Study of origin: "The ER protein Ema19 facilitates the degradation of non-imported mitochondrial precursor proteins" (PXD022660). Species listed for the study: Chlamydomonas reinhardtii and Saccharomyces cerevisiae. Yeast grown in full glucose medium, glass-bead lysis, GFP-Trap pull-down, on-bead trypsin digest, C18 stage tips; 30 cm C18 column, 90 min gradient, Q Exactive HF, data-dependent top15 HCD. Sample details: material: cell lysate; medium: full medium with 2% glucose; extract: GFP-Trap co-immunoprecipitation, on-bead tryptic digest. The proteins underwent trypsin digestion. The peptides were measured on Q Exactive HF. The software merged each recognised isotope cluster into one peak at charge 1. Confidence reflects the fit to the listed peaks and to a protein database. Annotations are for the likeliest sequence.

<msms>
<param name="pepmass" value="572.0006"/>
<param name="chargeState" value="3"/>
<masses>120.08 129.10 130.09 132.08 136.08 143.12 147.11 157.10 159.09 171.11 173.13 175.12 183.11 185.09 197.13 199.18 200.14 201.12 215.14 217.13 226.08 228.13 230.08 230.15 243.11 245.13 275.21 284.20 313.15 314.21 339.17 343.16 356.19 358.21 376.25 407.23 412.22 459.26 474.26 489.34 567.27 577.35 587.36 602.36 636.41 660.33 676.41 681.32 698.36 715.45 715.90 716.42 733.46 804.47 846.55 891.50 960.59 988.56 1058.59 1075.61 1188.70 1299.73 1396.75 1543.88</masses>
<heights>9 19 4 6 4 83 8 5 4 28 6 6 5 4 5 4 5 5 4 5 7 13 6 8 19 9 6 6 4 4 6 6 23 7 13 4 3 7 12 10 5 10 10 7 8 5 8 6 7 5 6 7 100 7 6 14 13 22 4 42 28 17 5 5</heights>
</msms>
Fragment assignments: y1 +K 147.11, y2 +K 275.21, y3 +T 376.25, y4 +L 489.34, y5 +F 636.41, y6 +P 733.46, y7 +L 846.55, y8 +N 960.59, y9 +D 1075.61, y10 +I 1188.70, y13 +LNQ 1543.88, b2 +GI 171.11, b3 +L 284.20, y1-H2O 129.10, y1-NH3 130.09, y6-H2O 715.45, y9-NH3 1058.59, y11-NH3 1299.73, a2 143.12, int(LT-H2O) 197.13, int(LN-CO) 200.14, int(LT) 215.14, int(PF-CO) 217.13, int(LN) 228.13, int(DN) 230.08, int(TK) 230.15, int(NQ) 243.11, int(PF) 245.13, int(IDN) 343.16, int(LNQ) 356.19, int(LPF) 358.21, int(PFLT) 459.26, int(PFLTK) 587.36, Imm-F 120.08
Suggested sequence: GILNQIDNLPFLTKK (confidence 0.99)
Mods: none
Formula: C79H132N20O22
Species: Saccharomyces cerevisiae
Neutral mass: 1712.980 Da